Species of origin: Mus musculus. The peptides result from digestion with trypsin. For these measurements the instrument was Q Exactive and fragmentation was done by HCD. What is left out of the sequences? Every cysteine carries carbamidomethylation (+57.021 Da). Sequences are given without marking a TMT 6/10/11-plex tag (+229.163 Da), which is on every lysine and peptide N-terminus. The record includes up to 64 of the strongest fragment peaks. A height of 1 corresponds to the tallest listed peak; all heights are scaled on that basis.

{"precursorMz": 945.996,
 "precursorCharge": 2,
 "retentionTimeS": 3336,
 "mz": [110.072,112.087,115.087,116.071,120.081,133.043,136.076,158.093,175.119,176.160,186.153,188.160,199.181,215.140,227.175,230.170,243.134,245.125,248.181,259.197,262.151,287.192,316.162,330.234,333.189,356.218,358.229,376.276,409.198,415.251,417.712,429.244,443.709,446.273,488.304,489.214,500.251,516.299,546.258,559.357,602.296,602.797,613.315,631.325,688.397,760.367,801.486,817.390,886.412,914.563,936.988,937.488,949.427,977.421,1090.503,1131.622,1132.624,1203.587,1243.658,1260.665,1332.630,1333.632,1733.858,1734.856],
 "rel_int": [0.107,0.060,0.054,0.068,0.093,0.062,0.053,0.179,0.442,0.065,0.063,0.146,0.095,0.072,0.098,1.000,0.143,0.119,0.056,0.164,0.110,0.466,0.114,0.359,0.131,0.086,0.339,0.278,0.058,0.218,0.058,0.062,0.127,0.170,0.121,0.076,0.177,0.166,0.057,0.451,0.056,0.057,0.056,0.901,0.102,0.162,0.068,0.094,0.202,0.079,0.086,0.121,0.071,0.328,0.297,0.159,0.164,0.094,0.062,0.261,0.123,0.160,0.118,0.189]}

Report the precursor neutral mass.
M = (m/z − 1.00728) × 2 = 1889.977 Da.

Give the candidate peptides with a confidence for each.
GAGTDEGCLIEILASR
Probability correct: 99%

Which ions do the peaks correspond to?
175.119 = y1; 262.151 = y2; 333.189 = y3; 446.273 = y4; 559.357 = y5; 688.397 = y6; 801.486 = y7; 914.563 = y8; 1131.622 = y10; 1260.665 = y11; 287.192 = b1; 358.229 = b2; 415.251 = b3; 516.299 = b4; 631.325 = b5; 760.367 = b6; 817.390 = b7; 977.421 = b8; 1090.503 = b9; 1203.587 = b10; 1332.630 = b11; 158.093 = y1-NH3; 245.125 = y2-NH3; 316.162 = y3-NH3; 429.244 = y4-NH3; 613.315 = b5-H2O; 259.197 = a1; 330.234 = a2; 488.304 = a4; 949.427 = a8; 936.988 = p-H2O(2+); 937.488 = p-NH3(2+); 199.181 = internal LI-CO; 215.140 = internal IE-CO; 227.175 = internal LI; 243.134 = internal IE; 356.218 = internal LIE; 112.087 = immonium R-NH3; 133.043 = immonium C(cam); 230.170 = whole tag; 1132.624 = y10 iso1; 1333.632 = b11 iso1

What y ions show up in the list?
y1, y2, y3, y4, y5, y6, y7, y8, y10 and y11.